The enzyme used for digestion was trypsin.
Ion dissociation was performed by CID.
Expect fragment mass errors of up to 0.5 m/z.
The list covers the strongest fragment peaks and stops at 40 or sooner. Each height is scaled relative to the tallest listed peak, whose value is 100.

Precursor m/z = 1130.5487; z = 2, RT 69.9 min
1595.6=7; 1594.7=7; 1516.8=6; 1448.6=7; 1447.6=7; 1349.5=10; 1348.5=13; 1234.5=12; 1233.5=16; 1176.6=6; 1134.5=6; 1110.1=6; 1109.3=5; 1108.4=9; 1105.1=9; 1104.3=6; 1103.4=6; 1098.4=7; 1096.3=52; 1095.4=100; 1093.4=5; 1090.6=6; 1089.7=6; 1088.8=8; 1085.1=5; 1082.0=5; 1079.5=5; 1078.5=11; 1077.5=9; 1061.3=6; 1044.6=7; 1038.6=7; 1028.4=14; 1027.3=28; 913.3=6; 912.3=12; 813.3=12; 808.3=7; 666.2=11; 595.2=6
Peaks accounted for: y(7) 808.3, y(10) +PND 1134.5, y(11) +V 1233.5, y(12) +D 1348.5, y(13) +V 1447.6, y(14) +F 1594.7, y(19) 2+ 1044.6, b(5) 595.2, b(6) +A 666.2, b(7) +F 813.3, b(8) +V 912.3, b(9) +D 1027.3, b(10)-H2O 1108.4, a(10) 1098.4, b(8) M+1 913.3, b(9) M+1 1028.4, b(10)-H2O M+1 1109.3, y(11) M+1 1234.5, y(12) M+1 1349.5, y(13) M+1 1448.6, y(14) M+1 1595.6
Candidate sequences:
* (+57.02)-DHGDLAFVDVPNDSSFQIVK	speculative, 35%
* something unlisted	fair, 65%
Observed mass: 2259.083 Da